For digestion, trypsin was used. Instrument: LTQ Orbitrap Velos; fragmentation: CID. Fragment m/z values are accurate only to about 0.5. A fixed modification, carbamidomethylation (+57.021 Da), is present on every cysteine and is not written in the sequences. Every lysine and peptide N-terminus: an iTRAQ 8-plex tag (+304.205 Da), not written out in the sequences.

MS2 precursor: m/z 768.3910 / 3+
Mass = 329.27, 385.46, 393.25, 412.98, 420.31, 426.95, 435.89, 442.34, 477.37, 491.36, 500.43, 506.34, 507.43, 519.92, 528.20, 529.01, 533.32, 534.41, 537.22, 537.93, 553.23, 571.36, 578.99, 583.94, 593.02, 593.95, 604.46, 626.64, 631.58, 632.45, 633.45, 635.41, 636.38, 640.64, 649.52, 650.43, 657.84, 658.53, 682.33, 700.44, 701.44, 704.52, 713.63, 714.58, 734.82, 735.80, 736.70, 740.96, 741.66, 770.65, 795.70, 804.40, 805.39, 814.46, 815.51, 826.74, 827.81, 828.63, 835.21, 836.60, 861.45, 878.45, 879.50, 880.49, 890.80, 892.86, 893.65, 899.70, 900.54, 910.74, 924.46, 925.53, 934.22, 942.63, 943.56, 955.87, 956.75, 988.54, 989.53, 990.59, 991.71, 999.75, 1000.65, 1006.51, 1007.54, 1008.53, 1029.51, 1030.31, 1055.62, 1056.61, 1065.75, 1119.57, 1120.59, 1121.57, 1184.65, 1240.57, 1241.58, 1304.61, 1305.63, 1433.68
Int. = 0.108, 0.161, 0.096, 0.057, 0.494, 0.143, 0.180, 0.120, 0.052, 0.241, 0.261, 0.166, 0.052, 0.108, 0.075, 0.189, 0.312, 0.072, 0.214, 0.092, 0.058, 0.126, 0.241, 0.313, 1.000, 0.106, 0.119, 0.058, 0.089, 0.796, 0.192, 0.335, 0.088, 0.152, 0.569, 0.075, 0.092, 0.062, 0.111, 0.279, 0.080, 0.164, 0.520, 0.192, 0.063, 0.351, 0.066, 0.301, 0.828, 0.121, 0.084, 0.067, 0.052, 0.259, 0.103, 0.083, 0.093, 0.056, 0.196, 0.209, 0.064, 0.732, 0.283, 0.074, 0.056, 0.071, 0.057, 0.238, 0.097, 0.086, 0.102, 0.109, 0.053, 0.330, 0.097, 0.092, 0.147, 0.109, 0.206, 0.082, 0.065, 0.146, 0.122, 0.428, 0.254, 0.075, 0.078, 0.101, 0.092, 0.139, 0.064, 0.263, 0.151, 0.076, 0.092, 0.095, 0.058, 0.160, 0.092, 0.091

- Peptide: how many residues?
  Number of residues: 17.

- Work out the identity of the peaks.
  393.25 -> y3, 506.34 -> y4, 635.41 -> y5, 878.45 -> y7, 1006.51 -> y8, 1119.57 -> y9, 1304.61 -> y11, 1433.68 -> y12, 836.60 -> y14^2+, 942.63 -> y16^2+, 420.31 -> b1, 533.32 -> b2, 632.45 -> b3, 385.46 -> b4^2+, 435.89 -> b5^2+, 500.43 -> b6^2+, 1056.61 -> b7, 529.01 -> b7^2+, 1184.65 -> b8, 593.02 -> b8^2+, 649.52 -> b9^2+, 713.63 -> b10^2+, 770.65 -> b11^2+, 835.21 -> b12^2+, 899.70 -> b13^2+, 1029.51 -> b15^2+, 861.45 -> y7-NH3, 583.94 -> b8-H2O^2+, 704.52 -> b10-H2O^2+, 604.46 -> a3, 507.43 -> y4 M+1, 534.41 -> b2 M+1, 633.45 -> b3 M+1, 636.38 -> y5 M+1, 879.50 -> y7 M+1, 1007.54 -> y8 M+1, 1120.59 -> y9 M+1, 1305.63 -> y11 M+1

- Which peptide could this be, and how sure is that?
  DLVHTEGQLQNEEIM[Oxidation]AR, 99%

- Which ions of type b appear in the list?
  b1, b2, b3, b4, b5, b6, b7, b8, b9, b10, b11, b12, b13 and b15.